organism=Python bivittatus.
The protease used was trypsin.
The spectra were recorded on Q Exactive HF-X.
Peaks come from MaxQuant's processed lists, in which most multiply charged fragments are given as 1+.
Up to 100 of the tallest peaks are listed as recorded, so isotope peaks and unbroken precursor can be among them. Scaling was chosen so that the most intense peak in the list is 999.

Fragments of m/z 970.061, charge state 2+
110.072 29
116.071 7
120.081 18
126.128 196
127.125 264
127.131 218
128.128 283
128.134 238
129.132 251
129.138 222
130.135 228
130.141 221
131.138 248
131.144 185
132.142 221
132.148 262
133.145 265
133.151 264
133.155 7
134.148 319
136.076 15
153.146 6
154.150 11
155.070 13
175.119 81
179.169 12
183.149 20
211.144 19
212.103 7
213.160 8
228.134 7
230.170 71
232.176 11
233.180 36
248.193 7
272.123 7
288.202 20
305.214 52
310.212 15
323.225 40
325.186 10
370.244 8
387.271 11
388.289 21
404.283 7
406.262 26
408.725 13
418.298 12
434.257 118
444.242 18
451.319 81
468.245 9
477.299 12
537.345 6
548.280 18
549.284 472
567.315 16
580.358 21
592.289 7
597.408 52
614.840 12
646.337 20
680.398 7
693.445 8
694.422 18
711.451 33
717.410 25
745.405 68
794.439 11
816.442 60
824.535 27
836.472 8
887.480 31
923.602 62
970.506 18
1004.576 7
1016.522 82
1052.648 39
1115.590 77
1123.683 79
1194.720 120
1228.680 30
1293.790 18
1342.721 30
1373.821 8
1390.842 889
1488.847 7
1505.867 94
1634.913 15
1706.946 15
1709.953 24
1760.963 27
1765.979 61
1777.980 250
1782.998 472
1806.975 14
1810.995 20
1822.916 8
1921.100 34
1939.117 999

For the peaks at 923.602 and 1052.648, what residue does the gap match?
Between the peaks lies a gap of 129.046, matching glutamate (E), for which the residue mass is 129.043.

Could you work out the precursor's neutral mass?
1938.107 Da, where the mass equals 2 times (m/z − 1.00728).

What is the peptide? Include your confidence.
1. [TMTpro]-EDPVAAEVINPIVLR | 99%

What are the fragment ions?
| m/z | ion |
|---|---|
| 126.128 | tag reporter |
| 127.125 | tag reporter |
| 127.131 | tag reporter |
| 128.128 | tag reporter |
| 128.134 | tag reporter |
| 129.132 | tag reporter |
| 129.138 | tag reporter |
| 130.135 | tag reporter |
| 130.141 | tag reporter |
| 131.138 | tag reporter |
| 131.144 | tag reporter |
| 132.142 | tag reporter |
| 132.148 | tag reporter |
| 133.145 | tag reporter |
| 133.151 | tag reporter |
| 133.155 | tag reporter |
| 134.148 | tag reporter |
| 175.119 | y1 |
| 183.149 | int. PI-CO |
| 211.144 | int. PI |
| 212.103 | int. NP |
| 213.160 | int. VI |
| 228.134 | int. IN |
| 272.123 | int. AAE |
| 288.202 | y2 |
| 305.214 | intact tag |
| 310.212 | int. PIV |
| 325.186 | int. INP |
| 370.244 | y3-NH3 |
| 387.271 | y3 |
| 406.262 | a1 |
| 434.257 | b1 |
| 468.245 | int. PVAAE |
| 549.284 | b2 |
| 567.315 | int. PVAAEV |
| 597.408 | y5 |
| 646.337 | b3 |
| 694.422 | y6-NH3 |
| 711.451 | y6 |
| 717.410 | a4 |
| 745.405 | b4 |
| 816.442 | b5 |
| 824.535 | y7 |
| 887.480 | b6 |
| 923.602 | y8 |
| 1016.522 | b7 |
| 1052.648 | y9 |
| 1115.590 | b8 |
| 1123.683 | y10 |
| 1194.720 | y11 |
| 1228.680 | b9 |
| 1293.790 | y12 |
| 1342.721 | b10 |
| 1373.821 | y13-NH3 |
| 1390.842 | y13 |
| 1488.847 | y14-NH3 |
| 1505.867 | y14 |
| 1939.117 | precursor |

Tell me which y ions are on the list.
y1, y2, y3, y5, y6, y7, y8, y9, y10, y11, y12, y13 and y14.

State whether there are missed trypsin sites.
No missed cleavages.

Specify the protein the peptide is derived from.
U4/U6.U5 tri-snRNP-associated protein 1 (SART1, A0A9F5MWY7), residues 56 to 70.